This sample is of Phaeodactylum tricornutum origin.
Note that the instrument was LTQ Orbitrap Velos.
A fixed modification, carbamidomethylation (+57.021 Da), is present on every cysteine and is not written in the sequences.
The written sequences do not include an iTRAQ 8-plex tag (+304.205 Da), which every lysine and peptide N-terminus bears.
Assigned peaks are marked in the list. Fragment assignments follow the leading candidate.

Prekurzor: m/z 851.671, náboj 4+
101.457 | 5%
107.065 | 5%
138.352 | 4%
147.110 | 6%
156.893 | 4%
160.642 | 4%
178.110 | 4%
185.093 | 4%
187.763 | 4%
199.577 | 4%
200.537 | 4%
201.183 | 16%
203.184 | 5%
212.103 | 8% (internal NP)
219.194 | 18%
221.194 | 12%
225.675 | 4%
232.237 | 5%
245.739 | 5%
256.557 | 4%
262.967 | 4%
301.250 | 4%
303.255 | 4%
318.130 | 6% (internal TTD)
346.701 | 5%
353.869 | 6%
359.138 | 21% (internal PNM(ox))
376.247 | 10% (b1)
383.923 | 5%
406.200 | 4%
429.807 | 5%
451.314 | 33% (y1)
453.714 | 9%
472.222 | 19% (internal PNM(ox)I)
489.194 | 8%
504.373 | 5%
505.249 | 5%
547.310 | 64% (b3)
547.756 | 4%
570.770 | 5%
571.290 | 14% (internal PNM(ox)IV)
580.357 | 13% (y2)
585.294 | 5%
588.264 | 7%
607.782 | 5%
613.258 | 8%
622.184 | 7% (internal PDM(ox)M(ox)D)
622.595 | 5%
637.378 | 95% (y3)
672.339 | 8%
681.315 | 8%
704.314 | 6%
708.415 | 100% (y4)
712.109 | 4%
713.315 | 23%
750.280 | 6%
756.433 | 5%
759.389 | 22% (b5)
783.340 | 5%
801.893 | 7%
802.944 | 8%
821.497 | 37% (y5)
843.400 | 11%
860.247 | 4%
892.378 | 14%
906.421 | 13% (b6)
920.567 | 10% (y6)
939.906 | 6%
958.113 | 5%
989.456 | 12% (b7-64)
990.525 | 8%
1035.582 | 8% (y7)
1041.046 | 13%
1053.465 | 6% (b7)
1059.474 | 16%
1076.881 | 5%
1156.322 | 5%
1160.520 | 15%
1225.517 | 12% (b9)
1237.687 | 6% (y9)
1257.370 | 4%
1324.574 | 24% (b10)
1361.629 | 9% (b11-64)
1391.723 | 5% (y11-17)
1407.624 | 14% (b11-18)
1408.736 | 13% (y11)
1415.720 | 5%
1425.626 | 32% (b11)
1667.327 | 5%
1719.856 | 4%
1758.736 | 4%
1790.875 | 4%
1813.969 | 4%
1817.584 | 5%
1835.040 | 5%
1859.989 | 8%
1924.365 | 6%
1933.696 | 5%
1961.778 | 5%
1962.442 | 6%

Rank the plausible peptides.
AGNPDM(ox)M(ox)DGVTPNM(ox)IVGNTTDVIAGEK (probable) / AGNPDM(ox)M(ox)DGVTP(ox)NMIVGNTTDVIAGEK (unlikely)
Localization is not certain.

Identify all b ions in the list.
b1, b3, b5, b6, b7, b9, b10 and b11.

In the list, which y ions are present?
y1, y2, y3, y4, y5, y6, y7, y9 and y11.

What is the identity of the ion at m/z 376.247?
The peak at m/z 376.247 belongs to b1, i.e. the first residue (A), charge 1+.